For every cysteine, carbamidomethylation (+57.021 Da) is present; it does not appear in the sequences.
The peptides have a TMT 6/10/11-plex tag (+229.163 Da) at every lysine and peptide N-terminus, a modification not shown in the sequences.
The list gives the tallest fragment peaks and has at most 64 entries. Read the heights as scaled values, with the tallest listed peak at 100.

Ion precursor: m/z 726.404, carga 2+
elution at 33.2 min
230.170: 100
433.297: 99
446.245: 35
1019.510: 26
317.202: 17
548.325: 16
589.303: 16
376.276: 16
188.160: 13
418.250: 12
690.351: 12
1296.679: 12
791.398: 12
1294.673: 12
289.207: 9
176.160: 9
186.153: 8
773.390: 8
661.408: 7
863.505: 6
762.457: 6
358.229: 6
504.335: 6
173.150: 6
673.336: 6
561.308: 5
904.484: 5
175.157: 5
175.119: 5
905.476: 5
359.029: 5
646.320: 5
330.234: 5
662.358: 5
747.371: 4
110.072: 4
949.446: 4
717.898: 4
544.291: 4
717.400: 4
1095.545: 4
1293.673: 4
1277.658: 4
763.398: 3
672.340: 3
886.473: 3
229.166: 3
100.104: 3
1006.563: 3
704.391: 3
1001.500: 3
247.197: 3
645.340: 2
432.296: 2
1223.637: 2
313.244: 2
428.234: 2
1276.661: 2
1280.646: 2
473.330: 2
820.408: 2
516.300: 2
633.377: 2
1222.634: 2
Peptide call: SEE(me)TTIDGK
Confidence in the match: 90%
Alternative assignments: none close
Calculated mass: 1450.7921 Da; Intensity explained: 71%; Bond coverage: 8 of 8; Species: Mus musculus; Order taken from the database: none
Labelled peaks:
y1+	376.276
y2+	433.297
y3+	548.325
y4+	661.408
y5+	762.457
y6+	863.505
y7+	1006.563
b1+	317.202
b2+	446.245
b3+	589.303
b4+	690.351
b5+	791.398
b6+	904.484
b7+	1019.510
b2-H2O+	428.234
b4-H2O+	672.340
b5-H2O+	773.390
b6-H2O+	886.473
b7-H2O+	1001.500
a1+	289.207
a2+	418.250
a3+	561.308
a4+	662.358
precursor-H2O++	717.400
intact tag	230.170
precursor-H2O++ 13C	717.898

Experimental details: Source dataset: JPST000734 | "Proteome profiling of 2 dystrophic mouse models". Source organism: Mus musculus. The sample: strain: C57BL/6 background; material: tibialis anterior muscle; health: mixed: healthy and Duchenne muscular dystrophy models; time: 16 weeks of age; multiplexed genotypes: wild type, mdx, mdx52 (3 mice each); fraction: IEF fraction 35. The peptides come from proteins digested with trypsin. Instrument = Q Exactive; fragmentation = HCD.